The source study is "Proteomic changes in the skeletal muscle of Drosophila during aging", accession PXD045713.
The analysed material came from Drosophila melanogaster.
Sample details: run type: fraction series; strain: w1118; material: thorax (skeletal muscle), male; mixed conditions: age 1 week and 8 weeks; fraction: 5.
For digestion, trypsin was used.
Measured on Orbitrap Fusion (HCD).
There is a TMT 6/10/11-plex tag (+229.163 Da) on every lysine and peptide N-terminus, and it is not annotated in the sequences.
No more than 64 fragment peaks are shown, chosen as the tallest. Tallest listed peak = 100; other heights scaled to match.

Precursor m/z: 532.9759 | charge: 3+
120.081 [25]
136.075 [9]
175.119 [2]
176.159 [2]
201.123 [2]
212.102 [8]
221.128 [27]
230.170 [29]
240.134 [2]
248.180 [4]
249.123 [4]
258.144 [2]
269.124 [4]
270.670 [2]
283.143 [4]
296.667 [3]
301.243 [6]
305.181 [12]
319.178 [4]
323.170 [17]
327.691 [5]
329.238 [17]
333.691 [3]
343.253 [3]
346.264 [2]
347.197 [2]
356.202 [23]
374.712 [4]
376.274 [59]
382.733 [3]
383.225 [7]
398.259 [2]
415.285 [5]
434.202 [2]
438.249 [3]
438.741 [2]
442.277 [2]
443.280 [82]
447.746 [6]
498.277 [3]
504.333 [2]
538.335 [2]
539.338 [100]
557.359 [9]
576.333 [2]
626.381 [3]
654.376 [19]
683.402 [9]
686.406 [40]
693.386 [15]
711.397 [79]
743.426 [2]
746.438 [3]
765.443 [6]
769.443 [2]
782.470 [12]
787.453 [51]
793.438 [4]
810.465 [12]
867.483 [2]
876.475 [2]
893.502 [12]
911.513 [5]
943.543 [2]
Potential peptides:
* VNPNGVTFYK 0.99
Modified residues: only the fixed ones
Elemental formula: C69[13C]8H119N15[15N]2O19
Bonds covered: 8 of 9
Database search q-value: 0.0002
From protein: Alpha-galactosidase (CT24026, Q7K127)
Location: 404-413
Organism: Drosophila melanogaster
Neutral mass: 1595.906 Da
Residues whose order the peaks leave open: P3-N4
Peak assignments:
ion	m/z
y(1)	376.274
y(2)	539.338
y(3)	686.406
y(4)	787.453
y(6)	943.543
b(1)	329.238
b(2)	443.280
b(4)	654.376
b(5)	711.397
b(6)	810.465
b(7)	911.513
y(4)-18	769.443
b(5)-18	693.386
b(6)-17	793.438
b(7)-18	893.502
a(1)	301.243
a(2)	415.285
a(4)	626.381
a(5)	683.402
a(6)	782.470
int VT	201.123
int NP	212.102
int TF-28	221.128
int GVT-18	240.134
int TF	249.123
int GVT	258.144
int PNG	269.124
immonium F	120.081
immonium Y	136.075
cleaved tag	230.170